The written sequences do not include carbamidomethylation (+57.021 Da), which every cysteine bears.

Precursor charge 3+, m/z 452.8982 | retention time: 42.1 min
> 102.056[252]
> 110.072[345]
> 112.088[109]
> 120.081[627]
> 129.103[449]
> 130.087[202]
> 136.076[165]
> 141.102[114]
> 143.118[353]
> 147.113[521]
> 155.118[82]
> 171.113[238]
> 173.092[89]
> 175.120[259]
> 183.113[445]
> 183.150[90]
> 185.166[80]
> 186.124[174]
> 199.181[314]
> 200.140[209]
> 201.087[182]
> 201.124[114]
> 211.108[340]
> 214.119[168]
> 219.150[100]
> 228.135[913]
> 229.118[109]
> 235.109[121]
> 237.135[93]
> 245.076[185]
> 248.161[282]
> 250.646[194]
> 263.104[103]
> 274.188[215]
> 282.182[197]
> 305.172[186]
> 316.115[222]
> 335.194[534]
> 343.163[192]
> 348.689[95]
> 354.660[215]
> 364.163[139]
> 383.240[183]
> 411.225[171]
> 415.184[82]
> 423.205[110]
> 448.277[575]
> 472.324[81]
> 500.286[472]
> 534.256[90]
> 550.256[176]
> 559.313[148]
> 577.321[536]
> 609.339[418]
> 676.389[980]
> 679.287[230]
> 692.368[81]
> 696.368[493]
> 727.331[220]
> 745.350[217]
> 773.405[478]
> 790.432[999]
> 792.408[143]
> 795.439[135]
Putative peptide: VAEDFVSPEHVK, probability 99%
Chemical formula: C61H93N15O20
Calculated mass: 1355.6721 Da
Precursor error: +0.5 ppm
Backbone bonds with an ion: 7 of 11
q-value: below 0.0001
Order not shown by the fragments: V1-A2, E3-D4, P8-E9, H10-V11
Fragment assignments: 102.056 is immonium E; 110.072 is immonium H; 120.081 is immonium F; 129.103 is y(1)-H2O; 130.087 is y(1)-NH3; 143.118 is a(2); 147.113 is y(1); 171.113 is b(2); 305.172 is y(5)++; 316.115 is int AED; 348.689 is y(6)++; 364.163 is int PEH; 383.240 is y(3); 415.184 is b(4); 609.339 is y(5); 696.368 is y(6); 795.439 is y(7)
Another precursor seems to contribute: INVELSTK (2+), giving 228.135 is b(2); 248.161 is y(2); 335.194 is y(3); 448.277 is y(4); 577.321 is y(5); 676.389 is y(6); 790.432 is y(7)

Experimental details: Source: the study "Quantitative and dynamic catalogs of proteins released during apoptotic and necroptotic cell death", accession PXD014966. The analysed material came from Homo sapiens. Sample conditions: time: 3 h; method: label-free. Proteins were digested with trypsin. Which fragmentation method? HCD.